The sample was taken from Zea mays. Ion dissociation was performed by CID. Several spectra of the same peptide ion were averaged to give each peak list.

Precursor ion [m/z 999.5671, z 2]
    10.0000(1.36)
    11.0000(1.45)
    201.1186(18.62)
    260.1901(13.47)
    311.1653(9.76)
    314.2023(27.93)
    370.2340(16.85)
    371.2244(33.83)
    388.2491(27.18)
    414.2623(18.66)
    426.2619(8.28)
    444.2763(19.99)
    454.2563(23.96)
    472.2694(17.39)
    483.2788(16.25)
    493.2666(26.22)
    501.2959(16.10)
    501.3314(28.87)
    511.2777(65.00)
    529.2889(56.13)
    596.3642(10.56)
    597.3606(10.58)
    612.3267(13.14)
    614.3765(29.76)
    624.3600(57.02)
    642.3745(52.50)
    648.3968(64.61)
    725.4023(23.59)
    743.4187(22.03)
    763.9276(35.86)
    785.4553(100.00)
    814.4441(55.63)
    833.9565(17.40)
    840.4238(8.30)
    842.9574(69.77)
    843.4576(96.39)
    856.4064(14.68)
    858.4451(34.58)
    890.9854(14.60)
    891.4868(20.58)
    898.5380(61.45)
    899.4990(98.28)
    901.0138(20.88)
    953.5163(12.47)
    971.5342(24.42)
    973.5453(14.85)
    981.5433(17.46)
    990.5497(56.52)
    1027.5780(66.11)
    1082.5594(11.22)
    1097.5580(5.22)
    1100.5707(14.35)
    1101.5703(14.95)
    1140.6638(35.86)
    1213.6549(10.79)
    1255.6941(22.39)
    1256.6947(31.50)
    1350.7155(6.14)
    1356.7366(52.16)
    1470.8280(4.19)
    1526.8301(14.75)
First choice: SLLGTGITDIEIHFLQIK
Reliability: high, 99%
Other candidates: none
Modified residues: none | Chemical formula: C92H152N22O27 | Calculated mass: 1997.1197 Da | Order not fixed by the main ion series: S1-L2, I17-K18
Interpreted peaks:
y2 260.1901
y3 388.2491
y4 501.3314
y5 648.3968
y6 785.4553
y7 898.5380
y8 1027.5780
y9 1140.6638
y10 1255.6941
y11 1356.7366
y13 1526.8301
y13++ 763.9276
y14++ 814.4441
y15++ 842.9574
y16++ 899.4990
b2 201.1186
b3 314.2023
b4 371.2244
b5 472.2694
b6 529.2889
b7 642.3745
b8 743.4187
b9 858.4451
b10 971.5342
b11 1100.5707
b12 1213.6549
b13 1350.7155
y3-H2O 370.2340
y15-H2O++ 833.9565
y16-NH3++ 890.9854
b5-H2O 454.2563
b6-H2O 511.2777
b7-H2O 624.3600
b8-H2O 725.4023
b9-H2O 840.4238
b10-H2O 953.5163
b11-H2O 1082.5594
a5 444.2763
a6 501.2959
a7 614.3765
p-H2O++ 990.5497
internal IEIH 493.2666
y15++ isotope 843.4576
y16-NH3++ isotope 891.4868
b11 isotope 1101.5703
y10 isotope 1256.6947